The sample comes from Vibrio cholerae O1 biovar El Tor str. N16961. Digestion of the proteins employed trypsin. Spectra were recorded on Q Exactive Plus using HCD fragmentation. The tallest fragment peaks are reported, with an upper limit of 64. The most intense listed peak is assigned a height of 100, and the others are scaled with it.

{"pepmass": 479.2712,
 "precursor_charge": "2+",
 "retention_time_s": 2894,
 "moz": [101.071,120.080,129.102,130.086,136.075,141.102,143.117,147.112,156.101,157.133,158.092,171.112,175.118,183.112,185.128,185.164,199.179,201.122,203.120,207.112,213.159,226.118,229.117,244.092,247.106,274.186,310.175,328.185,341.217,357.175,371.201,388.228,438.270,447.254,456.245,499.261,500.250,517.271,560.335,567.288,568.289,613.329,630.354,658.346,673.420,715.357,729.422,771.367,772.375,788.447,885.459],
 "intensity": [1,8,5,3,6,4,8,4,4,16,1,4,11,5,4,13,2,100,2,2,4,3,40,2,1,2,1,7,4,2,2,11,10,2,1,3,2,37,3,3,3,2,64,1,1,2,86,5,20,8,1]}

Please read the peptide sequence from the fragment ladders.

The precursor's neutral mass is 956.528 Da, given m/z 479.2712 and charge 2+.

y ladder, read from the C-terminal end, beginning with water plus a proton (19.018):
y1 175.118: +156.100 = R
y2 274.186: +99.068 = V
y3 388.228: +114.042 = N
y4 517.271: +129.043 = E
y5 630.354: +113.083 = L/I
y6 729.422: +99.068 = V
Last y ion to MH+: 228.11 = maybe D + L/I, or E + V, or M + P; order not shown

b series, N-terminal residue first, counted from a proton (1.007):
b2 229.117: +228.110 = maybe D + L/I, or E + V, or M + P; order not shown
b3 328.185: +99.068 = V

Sequence with mass gaps: (228.110 Da)VLENVR. Each L may be isoleucine.

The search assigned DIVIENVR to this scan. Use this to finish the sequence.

DI weighs 228.111, for the gap of 228.110.
Calculated mass 956.529 Da; observed 956.528 Da.

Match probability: 0.99
Fragment matches:
158.092: y1-NH3+
175.118: y1+
185.164: internal-IV-CO
201.122: a2+
213.159: internal-IV
229.117: b2+
244.092: internal-EN
274.186: y2+
310.175: b3-H2O+
328.185: b3+
357.175: internal-IEN
371.201: y3-NH3+
388.228: y3+
456.245: internal-VIEN
499.261: y4-H2O+
517.271: y4+
613.329: y5-NH3+
630.354: y5+
729.422: y6+